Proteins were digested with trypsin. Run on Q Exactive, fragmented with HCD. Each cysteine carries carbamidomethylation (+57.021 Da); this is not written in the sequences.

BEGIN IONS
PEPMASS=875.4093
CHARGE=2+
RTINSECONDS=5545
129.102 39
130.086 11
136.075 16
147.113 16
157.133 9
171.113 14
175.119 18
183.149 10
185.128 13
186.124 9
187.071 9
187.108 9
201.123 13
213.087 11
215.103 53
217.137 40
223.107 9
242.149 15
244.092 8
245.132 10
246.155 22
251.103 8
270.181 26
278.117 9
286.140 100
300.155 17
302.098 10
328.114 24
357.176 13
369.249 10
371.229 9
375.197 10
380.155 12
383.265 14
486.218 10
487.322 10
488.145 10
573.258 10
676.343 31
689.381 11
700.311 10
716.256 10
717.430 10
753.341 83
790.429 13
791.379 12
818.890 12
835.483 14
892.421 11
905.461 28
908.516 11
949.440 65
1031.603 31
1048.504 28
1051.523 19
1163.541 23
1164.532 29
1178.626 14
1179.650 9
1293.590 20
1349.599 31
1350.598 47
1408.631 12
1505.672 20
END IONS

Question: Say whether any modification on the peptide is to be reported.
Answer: No, none.

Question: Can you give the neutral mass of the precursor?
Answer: M = (m/z − 1.00728) × 2 = 1748.804 Da.

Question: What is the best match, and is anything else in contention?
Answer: MLPDDCLDTSDNLIK (high, 99%)

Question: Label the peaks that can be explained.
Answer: 753.341 [y13++] | 217.137 [a2] | 129.102 [y1-H2O] | 905.461 [y8] | 328.114 [PDD internal] | 1293.590 [y11] | 1505.672 [y13] | 147.113 [y1] | 790.429 [y7] | 1408.631 [y12] | 130.086 [y1-NH3] | 689.381 [y6] | 488.145 [PDDC internal] | 716.256 [PDDCLD internal] | 487.322 [y4] | 245.132 [b2]

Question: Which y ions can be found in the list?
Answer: y1, y4, y6, y7, y8, y11, y12 and y13.

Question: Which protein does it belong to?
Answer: UBX domain-containing protein (NEMVEDRAFT_v1g120705, A7SJL8), residues 248 to 262.

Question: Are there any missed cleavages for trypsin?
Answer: Zero.